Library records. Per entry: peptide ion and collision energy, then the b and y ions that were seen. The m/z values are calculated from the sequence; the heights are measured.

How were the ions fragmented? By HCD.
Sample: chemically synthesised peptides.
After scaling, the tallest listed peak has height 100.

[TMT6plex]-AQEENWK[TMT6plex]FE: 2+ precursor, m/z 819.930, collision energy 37
mz=301.207 int=67 "b1"
mz=429.266 int=44 "b2"
mz=558.308 int=52 "b3"
mz=652.387 int=74 "y3"
mz=672.869 int=70 "b7^2"
mz=687.351 int=93 "b4"
mz=746.403 int=26 "b8^2"
mz=801.394 int=100 "b5"
mz=838.466 int=44 "y4"
mz=952.509 int=37 "y5"
mz=987.473 int=67 "b6"
mz=1081.552 int=41 "y6"
mz=1210.594 int=26 "y7"
mz=1338.653 int=33 "y8"

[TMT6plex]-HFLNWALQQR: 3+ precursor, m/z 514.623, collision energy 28
mz=175.119 int=6 "y1"
mz=257.652 int=12 "b2^2"
mz=272.664 int=7 "y4^2"
mz=303.178 int=11 "y2"
mz=308.182 int=2 "y5^2"
mz=314.194 int=13 "b3^2"
mz=367.229 int=30 "b1"
mz=371.216 int=66 "b4^2"
mz=401.222 int=6 "y6^2"
mz=431.236 int=41 "y3"
mz=458.243 int=3 "y7^2"
mz=464.256 int=34 "b5^2"
mz=499.774 int=21 "b6^2"
mz=514.298 int=57 "b2"
mz=514.785 int=2 "y8^2"
mz=544.320 int=100 "y4"
mz=556.316 int=2 "b7^2"
mz=615.357 int=85 "y5"
mz=627.382 int=25 "b3"
mz=741.424 int=50 "b4"
mz=801.437 int=29 "y6"
mz=915.480 int=21 "y7"
mz=927.504 int=3 "b5"
mz=998.541 int=3 "b6"

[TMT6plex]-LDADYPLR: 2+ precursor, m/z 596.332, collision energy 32
mz=175.119 int=24 "y1"
mz=343.254 int=7 "b1"
mz=385.256 int=6 "y3"
mz=458.281 int=18 "b2"
mz=529.318 int=3 "b3"
mz=548.319 int=100 "y4"
mz=644.345 int=97 "b4"
mz=663.346 int=1 "y5"
mz=734.383 int=15 "y6"
mz=807.409 int=29 "b5"
mz=849.410 int=8 "y7"
mz=904.461 int=5 "b6"
mz=1017.545 int=9 "b7"

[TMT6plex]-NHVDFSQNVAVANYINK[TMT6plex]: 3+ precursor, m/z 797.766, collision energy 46
mz=241.140 int=14 "b2^2"
mz=290.674 int=10 "b3^2"
mz=344.213 int=33 "b1"
mz=348.187 int=100 "b4^2"
mz=376.276 int=45 "y1"
mz=421.722 int=22 "b5^2"
mz=465.238 int=13 "b6^2"
mz=481.272 int=69 "b2"
mz=490.319 int=33 "y2"
mz=529.267 int=9 "b7^2"
mz=580.340 int=22 "b3"
mz=586.288 int=12 "b8^2"
mz=603.403 int=21 "y3"
mz=635.823 int=4 "b9^2"
mz=695.367 int=52 "b4"
mz=766.466 int=5 "y4"
mz=842.436 int=9 "b5"
mz=880.509 int=3 "y5"
mz=929.468 int=7 "b6"
mz=951.546 int=3 "y6"
mz=1057.526 int=3 "b7"

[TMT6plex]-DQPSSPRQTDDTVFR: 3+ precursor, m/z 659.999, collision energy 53
mz=175.119 int=83 "y1"
mz=322.187 int=14 "y2"
mz=345.197 int=100 "b1"
mz=421.256 int=5 "y3"
mz=473.256 int=71 "b2"
mz=499.267 int=3 "b7^2"
mz=522.303 int=25 "y4"
mz=570.308 int=6 "b3"
mz=637.330 int=10 "y5"
mz=657.341 int=7 "b4"
mz=671.333 int=2 "b10^2"
mz=728.847 int=3 "b11^2"
mz=744.373 int=5 "b5"
mz=752.357 int=3 "y6"
mz=753.371 int=2 "y13^2"
mz=841.425 int=1 "b6"
mz=853.405 int=2 "y7"
mz=981.464 int=2 "y8"

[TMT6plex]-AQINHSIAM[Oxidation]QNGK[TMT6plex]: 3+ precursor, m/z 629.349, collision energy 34
mz=376.276 int=10 "y1"
mz=397.230 int=45 "b5^2"
mz=429.266 int=9 "b2"
mz=433.297 int=39 "y2"
mz=440.746 int=100 "b6^2"
mz=497.288 int=31 "b7^2"
mz=532.806 int=39 "b8^2"
mz=542.350 int=9 "b3"
mz=547.340 int=43 "y3"
mz=606.324 int=14 "b9^2"
mz=656.393 int=51 "b4"
mz=670.353 int=5 "b10^2"
mz=675.399 int=29 "y4"
mz=793.452 int=14 "b5"
mz=822.434 int=7 "y5"
mz=880.484 int=6 "b6"
mz=893.471 int=19 "y6"
mz=993.568 int=8 "b7"

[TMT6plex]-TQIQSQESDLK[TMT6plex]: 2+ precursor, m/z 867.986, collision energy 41
mz=331.218 int=49 "b1"
mz=376.276 int=47 "y1"
mz=459.276 int=100 "b2"
mz=489.360 int=78 "y2"
mz=572.361 int=39 "b3"
mz=604.387 int=11 "y3"
mz=691.419 int=21 "y4"
mz=700.419 int=35 "b4"
mz=787.451 int=14 "b5"
mz=820.461 int=11 "y5"
mz=915.510 int=10 "b6"
mz=948.520 int=5 "y6"
mz=1035.552 int=16 "y7"
mz=1044.552 int=11 "b7"
mz=1131.584 int=3 "b8"
mz=1163.611 int=6 "y8"
mz=1246.611 int=17 "b9"
mz=1276.695 int=4 "y9"
mz=1359.695 int=2 "b10"
mz=1404.753 int=2 "y10"

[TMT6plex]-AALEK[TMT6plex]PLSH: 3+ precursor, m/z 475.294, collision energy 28
mz=156.077 int=100 "y1"
mz=243.109 int=34 "y2"
mz=301.207 int=4 "b1"
mz=356.193 int=3 "y3"
mz=372.244 int=4 "b2"
mz=405.755 int=4 "y5^2"
mz=453.246 int=20 "y4"
mz=470.277 int=4 "y6^2"
mz=485.328 int=6 "b3"
mz=486.318 int=95 "b5^2"
mz=534.845 int=9 "b6^2"
mz=591.387 int=67 "b7^2"
mz=614.371 int=10 "b4"
mz=634.903 int=88 "b8^2"

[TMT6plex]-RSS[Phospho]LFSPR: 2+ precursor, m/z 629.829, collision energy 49
mz=175.119 int=100 "y1"
mz=272.172 int=62 "y2"
mz=359.204 int=20 "y3"
mz=386.271 int=24 "b1"
mz=473.303 int=4 "b2"
mz=506.272 int=12 "y4"
mz=619.356 int=12 "y5"

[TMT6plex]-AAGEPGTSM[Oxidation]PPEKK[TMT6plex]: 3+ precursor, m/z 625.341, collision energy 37
mz=252.689 int=2 "y2^2"
mz=301.207 int=6 "b1"
mz=365.737 int=26 "y4^2"
mz=372.244 int=5 "b2"
mz=376.276 int=21 "y1"
mz=414.263 int=100 "y5^2"
mz=429.266 int=4 "b3"
mz=487.781 int=5 "y6^2"
mz=504.371 int=14 "y2"
mz=531.297 int=2 "y7^2"
mz=558.308 int=67 "b4"
mz=633.413 int=8 "y3"
mz=658.858 int=4 "y10^2"
mz=712.383 int=11 "b6"
mz=730.466 int=39 "y4"
mz=813.430 int=10 "b7"
mz=827.519 int=48 "y5"
mz=900.462 int=16 "b8"
mz=1047.498 int=8 "b9"